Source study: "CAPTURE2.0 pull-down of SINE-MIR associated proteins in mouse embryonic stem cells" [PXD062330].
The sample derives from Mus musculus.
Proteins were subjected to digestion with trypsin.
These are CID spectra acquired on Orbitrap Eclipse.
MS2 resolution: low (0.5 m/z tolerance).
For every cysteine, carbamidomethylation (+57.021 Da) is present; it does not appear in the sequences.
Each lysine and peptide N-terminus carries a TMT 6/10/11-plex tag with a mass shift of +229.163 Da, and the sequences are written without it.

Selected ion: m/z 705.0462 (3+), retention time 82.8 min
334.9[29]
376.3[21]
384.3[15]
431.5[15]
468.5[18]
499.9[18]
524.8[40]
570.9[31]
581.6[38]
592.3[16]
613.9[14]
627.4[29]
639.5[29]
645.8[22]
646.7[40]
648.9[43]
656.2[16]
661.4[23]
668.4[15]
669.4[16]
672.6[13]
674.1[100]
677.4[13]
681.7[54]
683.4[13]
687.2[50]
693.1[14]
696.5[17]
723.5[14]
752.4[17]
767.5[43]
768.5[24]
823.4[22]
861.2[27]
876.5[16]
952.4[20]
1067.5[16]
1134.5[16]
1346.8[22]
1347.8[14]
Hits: {"FGPHVPALLEAIDDAYR": 0.99}
PTMs: only the fixed ones | Formula: C95[13C]4H150N23[15N]O27 | Theoretical neutral mass: 2112.1207 Da | Error: -1.8 ppm | Cleavages seen: 7 of 16 | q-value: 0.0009 | Protein match: Structural maintenance of chromosomes protein 6 (Smc6, Q924W5) | Protein positions: 486-502 | Taxon: Mus musculus | Measured neutral mass: 2112.117 Da
Ions assigned: 752.4 y6, 823.4 y7 +A, 952.4 y8 +E, 1346.8 y12, 674.1 y12²⁺, 723.5 y13²⁺ +V, 668.4 b4, 334.9 b4²⁺, 767.5 b5 +V, 384.3 b5²⁺, 468.5 b7²⁺ +PA, 524.8 b8²⁺ +L, 581.6 b9²⁺ +L, 645.8 b10²⁺ +E, 681.7 b11²⁺ +A, 672.6 b11-H2O²⁺, 768.5 b5 13C, 1347.8 y12 13C